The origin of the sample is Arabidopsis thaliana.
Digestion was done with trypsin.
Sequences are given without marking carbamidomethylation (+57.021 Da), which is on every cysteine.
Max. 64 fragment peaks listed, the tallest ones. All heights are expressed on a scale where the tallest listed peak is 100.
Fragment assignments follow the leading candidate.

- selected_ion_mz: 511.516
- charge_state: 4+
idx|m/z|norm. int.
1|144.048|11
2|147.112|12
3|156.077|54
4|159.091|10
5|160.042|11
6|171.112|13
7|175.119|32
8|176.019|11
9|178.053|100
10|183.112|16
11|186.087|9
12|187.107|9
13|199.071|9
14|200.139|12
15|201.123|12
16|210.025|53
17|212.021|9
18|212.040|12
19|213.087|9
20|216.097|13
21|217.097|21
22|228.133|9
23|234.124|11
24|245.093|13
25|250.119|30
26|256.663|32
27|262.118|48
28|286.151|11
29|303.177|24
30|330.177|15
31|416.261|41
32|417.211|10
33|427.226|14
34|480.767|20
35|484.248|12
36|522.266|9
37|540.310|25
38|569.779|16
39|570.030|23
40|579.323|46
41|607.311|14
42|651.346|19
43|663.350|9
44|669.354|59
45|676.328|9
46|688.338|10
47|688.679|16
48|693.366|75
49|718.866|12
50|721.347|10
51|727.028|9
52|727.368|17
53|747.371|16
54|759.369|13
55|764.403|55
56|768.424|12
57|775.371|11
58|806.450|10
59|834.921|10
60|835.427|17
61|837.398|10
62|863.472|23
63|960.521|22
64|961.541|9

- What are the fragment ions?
  156.077 y1; 216.097 internal GAS; 234.124 a2; 245.093 b2-17; 262.118 b2; 427.226 y4; 480.767 y10(2+); 484.248 y5; 663.350 y13(2+); 718.866 y14-17(2+); 727.368 y14(2+); 806.450 y8; 834.921 y16(2+); 835.427 b16-18(2+); 863.472 y9; 960.521 y10

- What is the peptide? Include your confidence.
  FNLSQQIDHPGPPKGASLH
Chance of being right: 0.99
Alternatives: none in contention

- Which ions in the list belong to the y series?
  y1, y4, y5, y8, y9, y10, y13, y14 and y16.

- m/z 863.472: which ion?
  The peak at m/z 863.472 comes from y9, that is, the last 9 residues (GPPKGASLH), charge 1+.

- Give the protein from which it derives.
  UTP:RNA uridylyltransferase 1 (URT1, O64642), residues 304 to 322; number of other genes with the same peptide: 3.

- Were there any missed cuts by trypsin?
  Uncut after K14; total 1.